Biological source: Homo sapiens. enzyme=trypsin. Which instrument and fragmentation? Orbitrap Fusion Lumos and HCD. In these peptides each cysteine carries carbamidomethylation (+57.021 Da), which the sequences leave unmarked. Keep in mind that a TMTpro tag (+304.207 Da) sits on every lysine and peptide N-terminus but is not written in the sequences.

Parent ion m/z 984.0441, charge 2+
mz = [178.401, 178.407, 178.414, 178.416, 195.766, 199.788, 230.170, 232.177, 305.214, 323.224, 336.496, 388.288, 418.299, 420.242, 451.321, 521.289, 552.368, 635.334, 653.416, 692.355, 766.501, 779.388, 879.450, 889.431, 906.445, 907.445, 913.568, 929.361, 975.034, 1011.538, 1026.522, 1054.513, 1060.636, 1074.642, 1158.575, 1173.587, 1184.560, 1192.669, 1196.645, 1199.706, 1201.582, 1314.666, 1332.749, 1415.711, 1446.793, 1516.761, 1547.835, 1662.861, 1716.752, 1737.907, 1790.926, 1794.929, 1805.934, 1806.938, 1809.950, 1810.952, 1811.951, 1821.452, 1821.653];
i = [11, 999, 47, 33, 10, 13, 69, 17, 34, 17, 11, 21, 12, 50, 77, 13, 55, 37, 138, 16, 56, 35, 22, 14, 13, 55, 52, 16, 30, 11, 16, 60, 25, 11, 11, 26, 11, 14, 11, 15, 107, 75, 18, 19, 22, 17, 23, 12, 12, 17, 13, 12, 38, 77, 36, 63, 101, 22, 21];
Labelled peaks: 305.21 [intact tag]; 420.24 [b1]; 451.32 [y1]; 521.29 [b2]; 552.37 [y2]; 635.33 [b3]; 653.42 [y3]; 692.36 [b4]; 766.50 [y4]; 779.39 [b5]; 879.45 [a6]; 889.43 [b6-18]; 907.45 [b6]; 913.57 [y5]; 975.03 [precursor-18^2+]; 1026.52 [a7]; 1054.51 [b7]; 1060.64 [y6]; 1173.59 [a8]; 1184.56 [b8-17]; 1201.58 [b8]; 1314.67 [b9]; 1332.75 [y9]; 1415.71 [b10]; 1446.79 [y10]; 1516.76 [b11]; 1547.84 [y11]
Candidates:
1. DTNGSQFFITTK: near certain, 99%
Error: +4.0 ppm | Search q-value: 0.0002 | From protein: Peptidyl-prolyl cis-trans isomerase G (PPIG, Q13427) | Position in protein: 118-129 | Organism: Homo sapiens | Observed mass: 1966.074 Da | Order taken from the database: none